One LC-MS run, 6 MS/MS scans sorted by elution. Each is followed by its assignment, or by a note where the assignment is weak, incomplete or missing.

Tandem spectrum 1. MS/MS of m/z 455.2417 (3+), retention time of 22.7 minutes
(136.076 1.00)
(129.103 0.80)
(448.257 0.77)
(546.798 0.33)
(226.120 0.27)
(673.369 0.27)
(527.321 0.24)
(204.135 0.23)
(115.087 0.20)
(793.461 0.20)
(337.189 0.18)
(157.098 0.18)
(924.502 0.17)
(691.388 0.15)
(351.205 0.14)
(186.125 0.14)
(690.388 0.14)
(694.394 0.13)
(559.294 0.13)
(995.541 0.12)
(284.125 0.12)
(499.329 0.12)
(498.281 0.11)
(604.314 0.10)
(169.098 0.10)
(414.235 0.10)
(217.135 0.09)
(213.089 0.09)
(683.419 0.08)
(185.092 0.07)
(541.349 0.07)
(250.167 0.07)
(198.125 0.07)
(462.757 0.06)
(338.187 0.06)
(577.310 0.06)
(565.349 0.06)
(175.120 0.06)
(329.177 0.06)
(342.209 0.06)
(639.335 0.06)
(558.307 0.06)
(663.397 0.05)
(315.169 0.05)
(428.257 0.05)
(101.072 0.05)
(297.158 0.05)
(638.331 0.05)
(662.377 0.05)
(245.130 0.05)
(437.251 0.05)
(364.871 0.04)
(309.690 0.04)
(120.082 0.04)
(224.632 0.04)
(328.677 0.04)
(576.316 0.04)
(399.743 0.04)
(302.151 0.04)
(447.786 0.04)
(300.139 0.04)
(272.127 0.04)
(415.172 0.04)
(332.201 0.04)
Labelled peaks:
129.103,a2
136.076,immonium Y
157.098,b2
175.120,y1
272.127,b3
284.125,DPA internal
300.139,PAM internal
338.187,y2
364.871,y9^3
437.251,y3
462.757,y7^2
546.798,y9^2
565.349,y4
604.314,y10^2
694.394,y5
793.461,y6
924.502,y7
995.541,y8
Possible peptides: {"GVDPAMVEKVYR": "99%"}
Elemental formula: C60H98N16O18S
Intensity explained: 42%
Cleavages seen: 10 of 11
Stretches of unproven order: G1-V2
Probable co-eluting peptide: GKEVLYPQPFGK/3 at m/z 454.92, with b2 186.125, y2 204.135, b3 315.169, y3 351.205, b4 414.235, y4 448.257, b5 527.321, y5 576.316, y6 673.369, b6 690.388

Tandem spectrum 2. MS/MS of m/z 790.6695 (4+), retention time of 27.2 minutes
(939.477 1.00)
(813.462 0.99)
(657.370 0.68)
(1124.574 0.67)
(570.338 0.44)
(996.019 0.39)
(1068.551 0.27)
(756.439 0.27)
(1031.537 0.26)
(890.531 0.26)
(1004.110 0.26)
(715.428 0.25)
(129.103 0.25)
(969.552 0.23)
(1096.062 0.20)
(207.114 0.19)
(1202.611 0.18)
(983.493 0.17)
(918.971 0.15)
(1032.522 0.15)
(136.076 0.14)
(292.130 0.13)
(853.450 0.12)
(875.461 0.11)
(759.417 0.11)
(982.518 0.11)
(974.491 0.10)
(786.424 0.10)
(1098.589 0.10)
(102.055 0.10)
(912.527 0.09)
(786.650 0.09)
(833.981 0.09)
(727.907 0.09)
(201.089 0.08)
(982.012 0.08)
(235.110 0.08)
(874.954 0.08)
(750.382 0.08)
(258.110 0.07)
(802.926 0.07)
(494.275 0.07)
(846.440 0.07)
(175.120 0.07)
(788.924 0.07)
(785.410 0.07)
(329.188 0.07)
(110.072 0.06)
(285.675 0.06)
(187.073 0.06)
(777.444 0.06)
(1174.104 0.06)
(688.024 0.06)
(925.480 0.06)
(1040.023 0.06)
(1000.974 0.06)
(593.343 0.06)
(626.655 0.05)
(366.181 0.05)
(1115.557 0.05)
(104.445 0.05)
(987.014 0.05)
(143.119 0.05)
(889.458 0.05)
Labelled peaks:
102.055,immonium E
136.076,immonium Y
175.120,y1
187.073,GE internal
201.089,AE internal
258.110,AEG internal
285.675,y5^2
329.188,y6^2
570.338,y5
626.655,b17^3
657.370,y6
688.024,b19^3
756.439,y7
759.417,b13^2
802.926,b14^2
813.462,y8
846.440,b15^2
874.954,b16^2
875.461,b16^2+i
912.527,y9
939.477,b17^2
969.552,y10
987.014,b18-H2O^2
996.019,b18^2
1031.537,b19^2
1096.062,b20^2
1098.589,y11
1115.557,b21-H2O^2
1124.574,b21^2
1174.104,b22^2
1202.611,b23^2
Possible peptides: {"YLERLDRNGVTTVSSGEIAEGVGVSPAQVR": "90%"}
Elemental formula: C134H223N41O47
Intensity explained: 65%
Cleavages seen: 14 of 29
Stretches of unproven order: Y1-V13, P26-V29

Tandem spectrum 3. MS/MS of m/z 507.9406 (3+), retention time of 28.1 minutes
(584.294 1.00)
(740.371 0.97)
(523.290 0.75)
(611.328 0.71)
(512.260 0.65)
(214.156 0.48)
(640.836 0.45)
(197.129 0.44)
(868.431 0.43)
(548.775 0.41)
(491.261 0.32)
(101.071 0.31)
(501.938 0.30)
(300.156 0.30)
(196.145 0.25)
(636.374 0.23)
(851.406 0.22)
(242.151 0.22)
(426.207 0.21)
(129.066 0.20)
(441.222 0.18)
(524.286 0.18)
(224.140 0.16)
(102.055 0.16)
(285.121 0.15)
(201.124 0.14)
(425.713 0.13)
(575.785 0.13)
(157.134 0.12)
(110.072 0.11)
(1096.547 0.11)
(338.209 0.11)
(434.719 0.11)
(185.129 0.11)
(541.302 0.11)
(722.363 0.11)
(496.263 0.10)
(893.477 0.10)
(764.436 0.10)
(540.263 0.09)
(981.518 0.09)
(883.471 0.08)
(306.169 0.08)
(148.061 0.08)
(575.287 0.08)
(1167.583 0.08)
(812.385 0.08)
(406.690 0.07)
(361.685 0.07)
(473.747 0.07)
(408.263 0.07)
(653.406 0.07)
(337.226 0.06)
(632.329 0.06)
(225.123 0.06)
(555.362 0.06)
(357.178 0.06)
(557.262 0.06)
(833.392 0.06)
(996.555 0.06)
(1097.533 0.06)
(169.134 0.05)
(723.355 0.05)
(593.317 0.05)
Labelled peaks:
101.071,a1
102.055,immonium E
110.072,immonium H
148.061,y1
157.134,IA-CO internal
185.129,IA internal
214.156,a2
224.140,b2-H2O
225.123,b2-NH3
242.151,b2
285.121,y2
300.156,IAD internal
306.169,y5^2
337.226,b3-H2O
338.209,b3-NH3
357.178,DLQ internal
361.685,y6-H2O^2
408.263,b4-H2O
425.713,y7-H2O^2
426.207,y7-NH3^2
434.719,y7^2
441.222,y3
491.261,y8^2
501.938,precursor-H2O^3
512.260,y4
523.290,b5-H2O
540.263,y9-NH3^2
541.302,b5
548.775,y9^2
575.287,y10-H2O^2
575.785,y10-NH3^2
584.294,y10^2
593.317,y5-H2O
611.328,y5
632.329,y11-NH3^2
636.374,b6-H2O
640.836,y11^2
722.363,y6-H2O
740.371,y6
764.436,b7-H2O
851.406,y7-NH3
868.431,y7
893.477,b8-H2O
981.518,y8
1096.547,y9
1167.583,y10
Possible peptides: {"QIIADLQEVARHE": "99%"}
Elemental formula: C65H108N20O22
Intensity explained: 84%
Cleavages seen: 11 of 12
Stretches of unproven order: Q1-I2

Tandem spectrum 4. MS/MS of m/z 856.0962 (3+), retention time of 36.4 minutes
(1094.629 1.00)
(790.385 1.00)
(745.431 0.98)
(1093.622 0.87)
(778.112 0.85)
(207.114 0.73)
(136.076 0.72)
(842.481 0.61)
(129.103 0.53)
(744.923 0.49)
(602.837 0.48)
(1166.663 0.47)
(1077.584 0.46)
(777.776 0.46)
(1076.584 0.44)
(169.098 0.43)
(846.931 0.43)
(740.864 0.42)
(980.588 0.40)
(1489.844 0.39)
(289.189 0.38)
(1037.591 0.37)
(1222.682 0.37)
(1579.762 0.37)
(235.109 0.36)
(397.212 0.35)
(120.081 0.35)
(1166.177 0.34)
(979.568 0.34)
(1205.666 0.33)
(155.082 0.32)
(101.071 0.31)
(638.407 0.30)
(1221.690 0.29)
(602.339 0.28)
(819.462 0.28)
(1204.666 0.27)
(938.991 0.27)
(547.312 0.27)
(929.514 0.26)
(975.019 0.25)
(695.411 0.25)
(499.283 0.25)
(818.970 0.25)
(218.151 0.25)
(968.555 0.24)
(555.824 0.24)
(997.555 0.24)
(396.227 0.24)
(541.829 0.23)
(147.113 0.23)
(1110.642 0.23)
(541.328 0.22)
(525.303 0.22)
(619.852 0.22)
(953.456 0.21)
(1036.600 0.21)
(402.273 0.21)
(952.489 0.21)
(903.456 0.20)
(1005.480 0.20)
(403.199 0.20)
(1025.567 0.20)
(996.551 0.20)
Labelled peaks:
120.081,immonium F
136.076,immonium Y
790.385,y14^2
846.931,y15^2
938.991,y17^2
952.489,y8
1579.762,y14
Possible peptides: {"IGGDEFAALLPGTDEKTGEDIVYR": "60%"}

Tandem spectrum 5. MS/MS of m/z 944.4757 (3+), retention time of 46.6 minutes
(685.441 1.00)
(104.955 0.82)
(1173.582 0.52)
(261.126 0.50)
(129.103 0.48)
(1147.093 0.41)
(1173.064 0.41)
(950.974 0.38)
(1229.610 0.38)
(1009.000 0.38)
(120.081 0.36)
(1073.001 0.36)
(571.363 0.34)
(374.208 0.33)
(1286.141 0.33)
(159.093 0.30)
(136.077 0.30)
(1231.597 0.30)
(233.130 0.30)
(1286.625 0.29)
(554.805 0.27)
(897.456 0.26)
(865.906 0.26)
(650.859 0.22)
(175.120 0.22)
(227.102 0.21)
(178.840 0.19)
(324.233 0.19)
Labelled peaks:
136.077,immonium Y
159.093,immonium W
175.120,y1
233.130,a2
261.126,b2
374.208,b3
571.363,y5-NH3
650.859,y10^2
685.441,y6
865.906,y14^2
950.974,y16^2
1073.001,y18^2
1173.064,y20^2
1229.610,y21^2
1286.141,y22^2
Possible peptides: {"YPILSIEDGLAEDDWENWPKLTAR": "90%"}
Elemental formula: C129H191N31O41
Intensity explained: 54%
Cleavages seen: 9 of 23
Stretches of unproven order: Y1-P2, S5-I6, E7-D8, G9-L10, A11-D14, W15-W18, P19-A23

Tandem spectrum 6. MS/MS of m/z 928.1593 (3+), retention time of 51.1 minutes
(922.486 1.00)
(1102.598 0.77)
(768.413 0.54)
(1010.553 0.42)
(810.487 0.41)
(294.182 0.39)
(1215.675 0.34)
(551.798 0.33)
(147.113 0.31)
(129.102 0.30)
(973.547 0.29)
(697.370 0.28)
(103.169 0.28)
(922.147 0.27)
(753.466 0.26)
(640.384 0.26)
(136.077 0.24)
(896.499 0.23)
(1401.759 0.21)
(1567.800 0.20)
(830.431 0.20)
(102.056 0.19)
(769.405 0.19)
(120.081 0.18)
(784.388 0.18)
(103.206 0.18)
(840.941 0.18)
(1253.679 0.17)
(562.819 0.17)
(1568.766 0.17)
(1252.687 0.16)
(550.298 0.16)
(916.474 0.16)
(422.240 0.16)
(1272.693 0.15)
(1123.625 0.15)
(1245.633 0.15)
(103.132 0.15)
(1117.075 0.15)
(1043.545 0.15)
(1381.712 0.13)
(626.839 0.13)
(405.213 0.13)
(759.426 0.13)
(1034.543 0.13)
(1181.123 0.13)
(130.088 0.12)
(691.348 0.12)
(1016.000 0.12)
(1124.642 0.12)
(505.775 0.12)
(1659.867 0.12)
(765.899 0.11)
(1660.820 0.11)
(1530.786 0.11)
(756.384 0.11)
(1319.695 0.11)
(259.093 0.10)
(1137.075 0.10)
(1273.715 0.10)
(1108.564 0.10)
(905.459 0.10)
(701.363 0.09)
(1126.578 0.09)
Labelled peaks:
102.056,immonium E
120.081,immonium F
129.102,y1-H2O
130.088,y1-NH3
136.077,immonium Y
147.113,y1
259.093,EE internal
294.182,y2
405.213,y3-NH3
422.240,y3
505.775,y8^2
550.298,y4
551.798,b9^2
626.839,y10^2
640.384,b5
691.348,y11^2
697.370,y5
701.363,b12^2
753.466,b6
765.899,b13^2
768.413,y6
784.388,y13^2
810.487,b7
830.431,b14^2
840.941,y14^2
896.499,y7
905.459,y15^2
922.147,precursor-H2O^3
922.486,precursor-NH3^3
973.547,b8
1010.553,y8
1034.543,b18-H2O^2
1043.545,b18^2
1102.598,b9
1108.564,b19-NH3^2
1117.075,b19^2
1123.625,y9
1181.123,b20^2
1215.675,b10
1252.687,y10
1253.679,y10+i
1272.693,b11
1381.712,y11
1401.759,b12
1530.786,b13
1567.800,y13
Possible peptides: {"QRLLELGYELGEEELNKAFQQFK": "98%"}
Elemental formula: C126H196N32O39
Intensity explained: 81%
Cleavages seen: 18 of 22
Stretches of unproven order: Q1-E5

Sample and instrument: Sample source (organism): Desulfofundulus sp. TPOSR. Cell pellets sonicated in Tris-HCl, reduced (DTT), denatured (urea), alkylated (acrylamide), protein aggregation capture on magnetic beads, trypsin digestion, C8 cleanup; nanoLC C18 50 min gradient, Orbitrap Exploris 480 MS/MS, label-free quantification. Sample conditions: strain: TPOSR (DSM 110707); genome: GCF_011393055.1; material: cells; treatment: lactate (20 mM) as electron donor; time: mid-exponential phase. Enzymatic digestion was performed using trypsin. Fragment spectra were generated by HCD and measured on Orbitrap Exploris 480.